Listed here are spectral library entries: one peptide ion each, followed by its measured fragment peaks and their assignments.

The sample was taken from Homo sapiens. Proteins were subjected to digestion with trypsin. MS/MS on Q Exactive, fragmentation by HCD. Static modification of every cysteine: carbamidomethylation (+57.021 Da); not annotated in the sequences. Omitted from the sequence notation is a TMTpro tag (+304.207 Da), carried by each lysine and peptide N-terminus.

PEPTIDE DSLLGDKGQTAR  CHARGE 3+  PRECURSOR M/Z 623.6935
[101.071 22.0] "imm Q"
[110.072 68.3]
[112.087 13.8] "imm R-NH3"
[116.071 11.5]
[120.081 28.7]
[136.076 19.4]
[141.102 29.6]
[158.092 16.0] "y1-NH3"
[169.097 27.6]
[175.119 82.7] "y1"
[228.134 12.6]
[230.170 40.4]
[233.180 20.8]
[305.214 44.3] "intact tag"
[323.224 12.8]
[337.183 22.0]
[376.288 17.7]
[378.701 38.2]
[387.707 54.5]
[388.288 18.3]
[404.283 24.4]
[414.238 13.2]
[420.241 31.4] "b1"
[428.236 30.6]
[437.241 34.9]
[451.320 39.2]
[472.760 100.0]
[482.797 25.9] "y6²⁺"
[507.273 26.1] "b2"
[508.342 12.2]
[522.294 38.0]
[532.283 17.9] "y5"
[536.299 13.4]
[579.378 12.1]
[592.363 12.2] "a3"
[620.357 35.6] "b3"
[670.363 25.1]
[725.421 22.3] "y11²⁺"
[733.444 14.0] "b4"
[741.401 26.0]
[803.450 12.1] "b10-H2O²⁺"
[804.451 28.8]
[807.463 14.0]
[808.465 21.2]
[810.468 19.0]
[812.436 23.5]
[854.474 13.2]
[854.970 28.8]
[855.472 36.3]
[856.978 31.5]
[905.489 19.4] "b6"
[909.490 32.9]
[964.584 11.8] "y6"
[1136.635 14.2] "y8"
[1289.699 19.2]
[1293.714 12.9]
[1531.777 12.1]
[1546.799 15.8]
[1548.799 43.6]
[1552.812 16.8]
[1554.825 21.1]
[1556.827 34.7]
[1558.835 26.7]
[1560.830 22.6]
Confidence: very high, 99%

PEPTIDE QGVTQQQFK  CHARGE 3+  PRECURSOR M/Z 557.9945
[101.071 49.6] "imm Q"
[102.055 4.1]
[110.072 30.4]
[119.082 11.1]
[120.081 31.2] "imm F"
[136.076 12.2]
[146.092 10.4]
[161.804 5.2]
[173.129 5.3] "internal-VT-CO"
[175.119 13.0]
[194.648 4.2]
[195.077 8.7]
[201.124 5.7] "internal-VT"
[212.103 10.1] "internal-TQ-H2O"
[230.114 26.3] "internal-TQ"
[230.170 18.3]
[231.112 11.2]
[232.177 4.7]
[233.180 9.9]
[239.114 15.1]
[240.098 28.1]
[240.134 6.5]
[245.651 4.4]
[248.194 4.1]
[257.124 9.9] "internal-QQ"
[272.675 5.0]
[280.092 4.2]
[281.188 10.9]
[305.214 36.9] "intact tag"
[322.241 4.5]
[323.225 6.1]
[336.703 7.4]
[341.146 5.6]
[345.709 13.5]
[351.130 7.1]
[354.722 5.5]
[376.252 4.1]
[388.288 16.5]
[392.247 4.5]
[405.279 7.3] "a1"
[433.273 44.9] "b1"
[450.316 6.0]
[451.320 100.0] "y1"
[473.269 5.6] "b2-NH3"
[489.291 4.4]
[490.295 98.0] "b2"
[561.368 48.0] "a3"
[562.318 7.3]
[588.363 4.4]
[589.363 79.0] "b3"
[597.386 5.3]
[598.388 62.2] "y2"
[646.384 5.2]
[662.417 4.9] "a4"
[672.400 15.7] "b4-H2O"
[690.411 29.3] "b4"
[708.436 6.3] "y3-H2O"
[709.419 12.8] "y3-NH3"
[726.447 10.7] "y3"
[790.471 4.2] "a5"
[800.461 4.1] "b5-H2O"
[818.470 14.3] "b5"
[837.479 6.0] "y4-NH3"
[946.527 4.1] "b6"
Confidence: very high, 99%